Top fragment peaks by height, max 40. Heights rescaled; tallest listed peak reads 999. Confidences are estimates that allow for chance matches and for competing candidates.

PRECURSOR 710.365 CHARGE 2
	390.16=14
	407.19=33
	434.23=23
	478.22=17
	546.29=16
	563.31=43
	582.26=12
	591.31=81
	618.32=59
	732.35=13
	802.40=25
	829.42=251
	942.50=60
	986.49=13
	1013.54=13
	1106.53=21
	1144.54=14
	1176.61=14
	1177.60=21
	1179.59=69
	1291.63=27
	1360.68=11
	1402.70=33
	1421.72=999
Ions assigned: 434.23 -> y3; 618.32 -> y5; 829.42 -> y7; 942.50 -> y8; 1013.54 -> y9; 1176.61 -> y10; 1291.63 -> y11; 407.19 -> b3; 478.22 -> b4; 591.31 -> b5; 802.40 -> b7; 986.49 -> b9; 390.16 -> b3-NH3; 563.31 -> a5
Best candidate: KDYALPNPSWTK (0.99)
Modifications: none; Molecular formula: C66H98N16O19; Share of listed intensity explained: 36%; From protein: Acyl-coenzyme A thioesterase THEM4 (Them4, Q3UUI3); Residues: 35-46; Order not shown by the fragments: P6-N7, P8-S9, W10-K12

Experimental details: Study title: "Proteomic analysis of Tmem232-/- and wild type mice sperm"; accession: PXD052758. The sample was sourced from Mus musculus. The sample: material: sperm from caudal epididymis; time: 8 weeks old; multiplexed genotypes: Tmem232 knockout and wild type. The peptides result from digestion with trypsin. These spectra were measured on timsTOF Pro. Peaks come from MaxQuant's processed lists, in which most multiply charged fragments are given as 1+.